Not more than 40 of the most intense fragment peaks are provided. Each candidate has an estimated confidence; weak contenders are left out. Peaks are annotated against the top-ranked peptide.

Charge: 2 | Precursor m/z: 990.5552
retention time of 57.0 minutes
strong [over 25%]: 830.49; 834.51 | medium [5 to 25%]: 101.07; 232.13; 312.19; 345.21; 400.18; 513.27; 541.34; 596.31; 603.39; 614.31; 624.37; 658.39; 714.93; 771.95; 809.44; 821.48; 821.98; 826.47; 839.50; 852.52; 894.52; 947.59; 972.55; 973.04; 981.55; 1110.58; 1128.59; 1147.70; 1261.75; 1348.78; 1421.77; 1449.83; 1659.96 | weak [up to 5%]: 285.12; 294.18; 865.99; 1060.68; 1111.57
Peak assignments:
ion	m/z
y2 +NV	232.13
y3 +I	345.21
y5 +PV	541.34
y8 +PLT	852.52
b4	400.18
b5 +L	513.27
b6 +T	614.31
b11	1128.59
y6-H2O	624.37
y8-H2O	834.51
y9-H2O	947.59
y10-H2O	1060.68
y11-H2O	1147.70
y12-H2O	1261.75
y13-H2O	1348.78
y14-H2O	1449.83
y16-H2O	1659.96
b3-H2O	285.12
b6-H2O	596.31
b11-H2O	1110.58
b11-NH3	1111.57
b14-H2O	1421.77
precursor-H2O++	981.55
PLT-H2O internal	294.18
PLT internal	312.19
imm(Q)	101.07
Candidate: SSQPLTSNSLLPLTPVINV, 90%
PTMs: none
Backbone bonds with an ion: 7 of 18
Residues whose order the peaks leave open: S1-P4, S7-L11, P12-T14, P15-V16, N18-V19

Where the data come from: Fragmentation by HCD. No biological sample was used; the peptides were synthesised.